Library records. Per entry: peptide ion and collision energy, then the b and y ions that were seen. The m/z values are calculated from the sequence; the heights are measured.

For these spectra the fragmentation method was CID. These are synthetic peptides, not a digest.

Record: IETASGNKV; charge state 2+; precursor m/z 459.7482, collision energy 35
  m/z:209.13, relInt:1, id:y4++
  m/z:243.13, relInt:55, id:b2
  m/z:246.18, relInt:2, id:y2
  m/z:288.16, relInt:1, id:y6++
  m/z:338.68, relInt:2, id:y7++
  m/z:344.18, relInt:10, id:b3
  m/z:360.22, relInt:1, id:y3
  m/z:401.21, relInt:13, id:b8++
  m/z:403.21, relInt:1, id:y8++
  m/z:415.22, relInt:5, id:b4
  m/z:417.25, relInt:11, id:y4
  m/z:502.25, relInt:4, id:b5
  m/z:504.28, relInt:26, id:y5
  m/z:559.27, relInt:3, id:b6
  m/z:575.31, relInt:17, id:y6
  m/z:673.32, relInt:3, id:b7
  m/z:676.36, relInt:100, id:y7
  m/z:801.41, relInt:10, id:b8
  m/z:805.41, relInt:8, id:y8

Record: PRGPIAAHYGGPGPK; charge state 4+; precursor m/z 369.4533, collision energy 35
  m/z:122.59, relInt:1, id:y2++
  m/z:127.58, relInt:2, id:b2++
  m/z:147.11, relInt:2, id:y1
  m/z:151.10, relInt:1, id:y3++
  m/z:156.09, relInt:3, id:b3++
  m/z:199.62, relInt:3, id:y4++
  m/z:204.62, relInt:4, id:b4++
  m/z:228.13, relInt:1, id:y5++
  m/z:244.17, relInt:2, id:y2
  m/z:254.16, relInt:6, id:b2
  m/z:256.64, relInt:1, id:y6++
  m/z:261.16, relInt:18, id:b5++
  m/z:267.49, relInt:12, id:b8+++
  m/z:271.47, relInt:1, id:y8+++
  m/z:295.15, relInt:1, id:y9+++
  m/z:296.68, relInt:3, id:b6++
  m/z:301.19, relInt:4, id:y3
  m/z:311.18, relInt:12, id:b3
  m/z:318.83, relInt:5, id:y10+++
  m/z:332.20, relInt:2, id:b7++
  m/z:338.18, relInt:23, id:y7++
  m/z:340.85, relInt:9, id:b10+++
  m/z:356.53, relInt:2, id:y11+++
  m/z:359.86, relInt:4, id:b11+++
  m/z:388.88, relInt:5, id:y12+++
  m/z:392.21, relInt:2, id:b12+++
  m/z:398.24, relInt:3, id:y4
  m/z:400.73, relInt:49, id:b8++
  m/z:406.71, relInt:58, id:y8++
  m/z:408.24, relInt:6, id:b4
  m/z:411.22, relInt:6, id:b13+++
  m/z:442.22, relInt:21, id:y9++
  m/z:443.57, relInt:5, id:b14+++
  m/z:455.26, relInt:8, id:y5
  m/z:459.92, relInt:6, id:y14+++
  m/z:477.74, relInt:100, id:y10++
  m/z:482.26, relInt:1, id:b9++
  m/z:510.77, relInt:2, id:b10++
  m/z:512.28, relInt:24, id:y6
  m/z:521.32, relInt:4, id:b5
  m/z:534.29, relInt:24, id:y11++
  m/z:539.28, relInt:20, id:b11++
  m/z:582.81, relInt:2, id:y12++
  m/z:587.81, relInt:1, id:b12++
  m/z:592.36, relInt:2, id:b6
  m/z:611.32, relInt:2, id:y13++
  m/z:616.32, relInt:9, id:b13++
  m/z:663.39, relInt:8, id:b7
  m/z:675.35, relInt:15, id:y7
  m/z:689.37, relInt:1, id:y14++
  m/z:800.45, relInt:1, id:b8
  m/z:812.40, relInt:1, id:y8
  m/z:883.44, relInt:1, id:y9
  m/z:954.48, relInt:1, id:y10

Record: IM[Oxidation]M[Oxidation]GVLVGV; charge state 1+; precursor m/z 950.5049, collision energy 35
  m/z:274.18, relInt:1, id:y3
  m/z:387.26, relInt:1, id:y4
  m/z:408.16, relInt:1, id:b3
  m/z:465.18, relInt:2, id:b4
  m/z:486.33, relInt:1, id:y5
  m/z:543.35, relInt:1, id:y6
  m/z:564.25, relInt:14, id:b5
  m/z:677.34, relInt:20, id:b6
  m/z:690.39, relInt:5, id:y7
  m/z:776.40, relInt:100, id:b7
  m/z:833.43, relInt:19, id:b8
  m/z:837.42, relInt:1, id:y8

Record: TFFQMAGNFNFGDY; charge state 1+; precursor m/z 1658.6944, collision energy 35
  m/z:501.20, relInt:2, id:y4
  m/z:524.25, relInt:1, id:b4
  m/z:615.24, relInt:4, id:y5
  m/z:655.29, relInt:2, id:b5
  m/z:726.33, relInt:6, id:b6
  m/z:762.31, relInt:5, id:y6
  m/z:783.35, relInt:4, id:b7
  m/z:876.35, relInt:10, id:y7
  m/z:897.39, relInt:14, id:b8
  m/z:933.37, relInt:28, id:y8
  m/z:1004.41, relInt:35, id:y9
  m/z:1044.46, relInt:52, id:b9
  m/z:1135.45, relInt:27, id:y10
  m/z:1158.50, relInt:22, id:b10
  m/z:1263.51, relInt:18, id:y11
  m/z:1305.57, relInt:100, id:b11
  m/z:1362.59, relInt:10, id:b12
  m/z:1410.58, relInt:30, id:y12
  m/z:1477.62, relInt:53, id:b13
  m/z:1557.65, relInt:1, id:y13

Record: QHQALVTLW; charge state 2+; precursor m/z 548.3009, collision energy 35
  m/z:205.10, relInt:57, id:y1
  m/z:233.11, relInt:1, id:b4++
  m/z:266.12, relInt:1, id:b2
  m/z:318.18, relInt:22, id:y2
  m/z:339.19, relInt:1, id:b6++
  m/z:389.71, relInt:6, id:b7++
  m/z:394.18, relInt:1, id:b3
  m/z:419.23, relInt:58, id:y3
  m/z:446.26, relInt:33, id:b8++
  m/z:465.22, relInt:3, id:b4
  m/z:484.27, relInt:1, id:y8++
  m/z:518.30, relInt:17, id:y4
  m/z:578.30, relInt:17, id:b5
  m/z:631.38, relInt:3, id:y5
  m/z:677.37, relInt:100, id:b6
  m/z:702.42, relInt:1, id:y6
  m/z:778.42, relInt:21, id:b7
  m/z:830.48, relInt:1, id:y7
  m/z:891.50, relInt:88, id:b8
  m/z:967.54, relInt:1, id:y8

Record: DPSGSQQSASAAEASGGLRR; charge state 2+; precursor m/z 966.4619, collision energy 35
  m/z:300.12, relInt:1, id:b3
  m/z:331.22, relInt:1, id:y2
  m/z:357.14, relInt:1, id:b4
  m/z:444.17, relInt:1, id:b5
  m/z:444.30, relInt:1, id:y3
  m/z:494.27, relInt:1, id:y10++
  m/z:501.33, relInt:2, id:y4
  m/z:558.35, relInt:3, id:y5
  m/z:572.23, relInt:4, id:b6
  m/z:573.30, relInt:3, id:y12++
  m/z:645.38, relInt:3, id:y6
  m/z:680.85, relInt:3, id:y14++
  m/z:700.29, relInt:10, id:b7
  m/z:716.42, relInt:55, id:y7
  m/z:744.88, relInt:10, id:y15++
  m/z:787.32, relInt:5, id:b8
  m/z:788.40, relInt:14, id:y16++
  m/z:816.91, relInt:19, id:y17++
  m/z:845.46, relInt:5, id:y8
  m/z:858.36, relInt:6, id:b9
  m/z:860.42, relInt:100, id:y18++
  m/z:879.41, relInt:11, id:b19++
  m/z:916.50, relInt:5, id:y9
  m/z:945.39, relInt:7, id:b10
  m/z:987.53, relInt:3, id:y10
  m/z:1016.43, relInt:4, id:b11
  m/z:1074.57, relInt:5, id:y11
  m/z:1087.47, relInt:3, id:b12
  m/z:1145.60, relInt:6, id:y12
  m/z:1216.51, relInt:25, id:b13
  m/z:1232.63, relInt:5, id:y13
  m/z:1287.54, relInt:2, id:b14
  m/z:1360.69, relInt:1, id:y14
  m/z:1374.58, relInt:1, id:b15
  m/z:1431.60, relInt:1, id:b16
  m/z:1488.75, relInt:1, id:y15
  m/z:1575.78, relInt:1, id:y16
  m/z:1601.70, relInt:1, id:b18
  m/z:1632.80, relInt:1, id:y17
  m/z:1757.80, relInt:8, id:b19

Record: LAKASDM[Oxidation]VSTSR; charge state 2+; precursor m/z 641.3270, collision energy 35
  m/z:185.13, relInt:1, id:b2
  m/z:262.15, relInt:3, id:y2
  m/z:313.22, relInt:6, id:b3
  m/z:363.20, relInt:4, id:y3
  m/z:367.18, relInt:2, id:b7++
  m/z:384.26, relInt:25, id:b4
  m/z:450.23, relInt:9, id:y4
  m/z:471.29, relInt:4, id:b5
  m/z:510.76, relInt:1, id:b10++
  m/z:549.27, relInt:100, id:y10++
  m/z:549.30, relInt:100, id:y5
  m/z:554.27, relInt:1, id:b11++
  m/z:584.78, relInt:22, id:y11++
  m/z:586.32, relInt:61, id:b6
  m/z:696.33, relInt:73, id:y6
  m/z:733.35, relInt:2, id:b7
  m/z:811.36, relInt:11, id:y7
  m/z:832.42, relInt:5, id:b8
  m/z:898.39, relInt:50, id:y8
  m/z:919.46, relInt:3, id:b9
  m/z:969.43, relInt:57, id:y9
  m/z:1020.50, relInt:2, id:b10
  m/z:1097.53, relInt:4, id:y10
  m/z:1107.54, relInt:1, id:b11
  m/z:1168.56, relInt:1, id:y11

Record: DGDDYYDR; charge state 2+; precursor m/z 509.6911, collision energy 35
  m/z:173.06, relInt:7, id:b2
  m/z:175.12, relInt:7, id:y1
  m/z:288.08, relInt:22, id:b3
  m/z:290.15, relInt:21, id:y2
  m/z:308.64, relInt:1, id:y4++
  m/z:366.15, relInt:1, id:y5++
  m/z:403.11, relInt:30, id:b4
  m/z:423.67, relInt:6, id:y6++
  m/z:452.18, relInt:6, id:y7++
  m/z:453.21, relInt:100, id:y3
  m/z:566.17, relInt:36, id:b5
  m/z:616.27, relInt:53, id:y4
  m/z:729.24, relInt:9, id:b6
  m/z:731.30, relInt:50, id:y5
  m/z:844.26, relInt:6, id:b7
  m/z:846.33, relInt:22, id:y6
  m/z:903.35, relInt:1, id:y7